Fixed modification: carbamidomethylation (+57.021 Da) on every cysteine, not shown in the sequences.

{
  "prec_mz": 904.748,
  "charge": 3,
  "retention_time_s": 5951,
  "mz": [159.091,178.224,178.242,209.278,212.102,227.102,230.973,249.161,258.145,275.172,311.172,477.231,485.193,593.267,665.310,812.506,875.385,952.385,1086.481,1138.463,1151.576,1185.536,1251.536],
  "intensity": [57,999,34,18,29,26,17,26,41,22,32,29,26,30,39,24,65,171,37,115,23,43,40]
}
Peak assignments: y2 +QK at 275.172 | y4 +SD at 477.231 | y6 +ST at 665.310 | y9 +GDD at 952.385 | y10 +W at 1138.463 | y11 +L at 1251.536 | b7 at 875.385 | b9 +PN at 1086.481 | b10 +V at 1185.536 | b10 2+ at 593.267 | y2-NH3 at 258.145 | internal PNV at 311.172 | Imm-W at 159.091
Putative IDs:
* FDKPEEEPNVYLLWGDDSTSDQK, probability 90%
PTMs: none
Chemical formula: C120H174N28O44
Calculated monoisotopic mass: 2711.2239 Da
Cleavages seen: 9 of 22
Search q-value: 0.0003
Precursor neutral mass: 2711.222 Da
Order not fixed by the main ion series: F1-E7, P8-N9, Y11-L12, G15-D17, S18-T19, S20-D21, Q22-K23

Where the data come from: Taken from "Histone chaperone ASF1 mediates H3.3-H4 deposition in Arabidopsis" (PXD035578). The sample was obtained from Arabidopsis thaliana. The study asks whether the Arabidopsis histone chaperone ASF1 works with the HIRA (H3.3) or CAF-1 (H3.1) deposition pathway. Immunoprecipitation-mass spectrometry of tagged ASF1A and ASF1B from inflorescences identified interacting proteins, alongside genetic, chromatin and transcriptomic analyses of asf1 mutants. Conditions of this sample: strain: Col-0; method: IP-MS, 140 min gradient, Orbitrap. Digestion was done with trypsin. Fragmented using HCD.